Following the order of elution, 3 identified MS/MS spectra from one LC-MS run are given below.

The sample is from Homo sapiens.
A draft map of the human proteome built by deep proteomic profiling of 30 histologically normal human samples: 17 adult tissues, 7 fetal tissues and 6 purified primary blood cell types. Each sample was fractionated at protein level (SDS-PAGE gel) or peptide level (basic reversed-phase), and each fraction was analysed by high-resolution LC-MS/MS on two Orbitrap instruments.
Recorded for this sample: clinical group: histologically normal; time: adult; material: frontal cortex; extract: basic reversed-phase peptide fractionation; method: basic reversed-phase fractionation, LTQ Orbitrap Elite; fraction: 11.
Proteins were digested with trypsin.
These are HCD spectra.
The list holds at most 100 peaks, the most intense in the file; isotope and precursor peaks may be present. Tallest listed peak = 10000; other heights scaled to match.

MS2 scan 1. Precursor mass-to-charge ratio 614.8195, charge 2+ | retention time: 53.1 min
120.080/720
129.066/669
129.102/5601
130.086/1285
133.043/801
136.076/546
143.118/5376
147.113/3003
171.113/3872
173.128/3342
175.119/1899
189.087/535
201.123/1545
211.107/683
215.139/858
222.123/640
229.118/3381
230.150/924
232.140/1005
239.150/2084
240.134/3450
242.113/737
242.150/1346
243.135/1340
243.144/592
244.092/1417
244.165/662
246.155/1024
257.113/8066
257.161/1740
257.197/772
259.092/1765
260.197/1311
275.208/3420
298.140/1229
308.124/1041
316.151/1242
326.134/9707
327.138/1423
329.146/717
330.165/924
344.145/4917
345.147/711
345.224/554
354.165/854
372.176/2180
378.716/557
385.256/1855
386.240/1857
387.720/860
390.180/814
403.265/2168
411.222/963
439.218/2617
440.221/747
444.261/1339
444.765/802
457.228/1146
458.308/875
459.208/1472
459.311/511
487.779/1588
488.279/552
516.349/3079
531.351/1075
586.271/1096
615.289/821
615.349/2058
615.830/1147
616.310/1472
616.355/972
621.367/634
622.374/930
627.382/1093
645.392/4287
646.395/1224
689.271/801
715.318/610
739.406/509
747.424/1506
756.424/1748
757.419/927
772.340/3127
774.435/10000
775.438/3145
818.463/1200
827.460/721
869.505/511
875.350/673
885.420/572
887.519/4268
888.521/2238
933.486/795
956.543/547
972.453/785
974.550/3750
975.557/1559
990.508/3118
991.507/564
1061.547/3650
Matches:
1) [Acetyl]-DPSLEEIQKK	90%
Share of listed intensity explained: 38% | Bonds covered: 8 of 9
What each peak is: y1-H2O (129.102), y1-NH3 (130.086), y1 (147.113), y2-H2O (257.197), y2 (275.208), int(SLE) (330.165), int(LEE-H2O) (354.165), int(LEE) (372.176), y6-H2O++ (378.716), y3-H2O (385.256), y3-NH3 (386.240), y6++ (387.720), y3 (403.265), y7++ (444.261), y7++ isotope (444.765), int(SLEE) (459.208), y8++ (487.779), y8++ isotope (488.279), y4 (516.349), y5-H2O (627.382), y5 (645.392), y5 isotope (646.395), y6-H2O (756.424), y6 (774.435), y6 isotope (775.438), y7-H2O (869.505), y7 (887.519), y7 isotope (888.521), y8-H2O (956.543), y8 (974.550), y8 isotope (975.557)

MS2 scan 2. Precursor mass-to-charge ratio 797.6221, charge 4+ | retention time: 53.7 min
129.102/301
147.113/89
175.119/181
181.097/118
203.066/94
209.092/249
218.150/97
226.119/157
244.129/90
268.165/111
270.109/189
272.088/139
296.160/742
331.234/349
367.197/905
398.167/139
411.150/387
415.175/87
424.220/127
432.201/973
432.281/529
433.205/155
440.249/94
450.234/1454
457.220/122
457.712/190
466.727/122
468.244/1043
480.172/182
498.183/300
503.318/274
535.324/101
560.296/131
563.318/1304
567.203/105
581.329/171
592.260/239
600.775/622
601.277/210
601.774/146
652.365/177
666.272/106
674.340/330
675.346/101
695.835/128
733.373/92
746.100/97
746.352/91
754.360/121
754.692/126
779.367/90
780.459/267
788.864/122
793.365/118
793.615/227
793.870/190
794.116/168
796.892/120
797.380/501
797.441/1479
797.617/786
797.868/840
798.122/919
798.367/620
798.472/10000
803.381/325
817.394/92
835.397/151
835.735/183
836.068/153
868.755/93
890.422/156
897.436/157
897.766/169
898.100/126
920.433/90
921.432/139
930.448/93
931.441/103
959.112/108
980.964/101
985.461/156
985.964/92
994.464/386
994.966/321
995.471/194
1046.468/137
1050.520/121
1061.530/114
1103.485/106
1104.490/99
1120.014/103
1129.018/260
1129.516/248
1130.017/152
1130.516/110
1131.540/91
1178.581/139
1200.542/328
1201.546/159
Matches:
1) [Gln->pyro-Glu]-QPSDSSVDKFVLRDEATEPGDQENKPC[Carbamidomethyl]R	99%
Share of listed intensity explained: 38% | Bonds covered: 14 of 27
What each peak is: y1 (175.119), a2 (181.097), b2 (209.092), int(PGD) (270.109), int(PGDQ) (398.167), b4 (411.150), y3-NH3 (415.175), y3 (432.201), y3 isotope (433.205), y7-H2O++ (457.220), y7-NH3++ (457.712), b5-H2O (480.172), b5 (498.183), y4 (560.296), b6-H2O (567.203), y10-NH3++ (592.260), y10++ (600.775), y10++ isotope (601.277), y10++ 2nd isotope (601.774), b7-H2O (666.272), y5 (674.340), y5 isotope (675.346), y19+++ (754.360), y19+++ isotope (754.692), parent-NH3++++ (793.365), parent-NH3++++ isotope (793.615), parent-NH3++++ 2nd isotope (793.870), parent-NH3++++ 3rd isotope (794.116), parent++++ (797.617), parent++++ isotope (797.868), parent++++ 2nd isotope (798.122), parent++++ 3rd isotope (798.367), y6 (803.381), y21+++ (835.397), y21+++ isotope (835.735), y21+++ 2nd isotope (836.068), y23+++ (897.436), y23+++ isotope (897.766), y23+++ 2nd isotope (898.100), b17-NH3++ (921.432), y7 (931.441), b18-H2O++ (985.461), b18-H2O++ isotope (985.964), b18++ (994.464), b18++ isotope (994.966), b18++ 2nd isotope (995.471), y8 (1046.468), y9 (1103.485), y9 isotope (1104.490), b21-H2O++ (1120.014), b21++ (1129.018), b21++ isotope (1129.516), b21++ 2nd isotope (1130.017), b21++ 3rd isotope (1130.516), y10 (1200.542), y10 isotope (1201.546)

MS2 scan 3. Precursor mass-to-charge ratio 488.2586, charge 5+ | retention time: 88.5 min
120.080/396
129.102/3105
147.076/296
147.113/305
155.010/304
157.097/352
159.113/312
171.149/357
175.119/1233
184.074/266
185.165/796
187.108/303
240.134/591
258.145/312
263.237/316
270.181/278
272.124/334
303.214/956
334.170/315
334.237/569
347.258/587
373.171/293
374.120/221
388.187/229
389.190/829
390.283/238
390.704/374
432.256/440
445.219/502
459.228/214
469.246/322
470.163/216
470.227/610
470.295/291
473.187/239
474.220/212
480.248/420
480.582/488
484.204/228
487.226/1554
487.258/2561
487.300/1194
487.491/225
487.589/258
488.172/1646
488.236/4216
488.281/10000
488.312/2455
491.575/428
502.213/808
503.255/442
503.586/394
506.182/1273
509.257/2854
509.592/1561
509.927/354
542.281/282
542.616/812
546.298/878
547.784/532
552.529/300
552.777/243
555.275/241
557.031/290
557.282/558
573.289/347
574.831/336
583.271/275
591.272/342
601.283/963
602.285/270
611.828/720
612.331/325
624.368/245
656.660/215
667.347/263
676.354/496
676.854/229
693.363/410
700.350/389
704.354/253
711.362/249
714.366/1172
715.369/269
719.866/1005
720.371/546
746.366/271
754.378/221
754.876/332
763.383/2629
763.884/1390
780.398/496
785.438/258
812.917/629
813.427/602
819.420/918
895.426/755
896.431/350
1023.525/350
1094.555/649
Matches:
1) LVKEDEVVSSEKAKDSFNEKR	99%
Share of listed intensity explained: 39% | Bonds covered: 16 of 20
What each peak is: immonium F (120.080), int(VS-CO) (159.113), y1 (175.119), a2 (185.165), int(VS) (187.108), int(KE-H2O) (240.134), int(KE) (258.145), y2 (303.214), int(KED) (373.171), int(EDE) (374.120), y6++ (390.704), y3 (432.256), b4 (470.295), int(EDEV) (473.187), y12+++ (480.248), y12+++ isotope (480.582), int(KEDE) (502.213), y8-H2O++ (503.255), y13+++ (509.257), y13+++ isotope (509.592), y13+++ 2nd isotope (509.927), y14+++ (542.281), y4 (546.298), y9++ (547.784), y10++ (611.828), y10++ isotope (612.331), y17+++ (656.660), y11-H2O++ (667.347), y11++ (676.354), y11++ isotope (676.854), y5 (693.363), b6 (714.366), b6 isotope (715.369), y12++ (719.866), y12++ isotope (720.371), y13-H2O++ (754.378), y13-NH3++ (754.876), y13++ (763.383), y13++ isotope (763.884), y6 (780.398), y14++ (812.917), y7 (895.426), y7 isotope (896.431), y8 (1023.525), y9 (1094.555)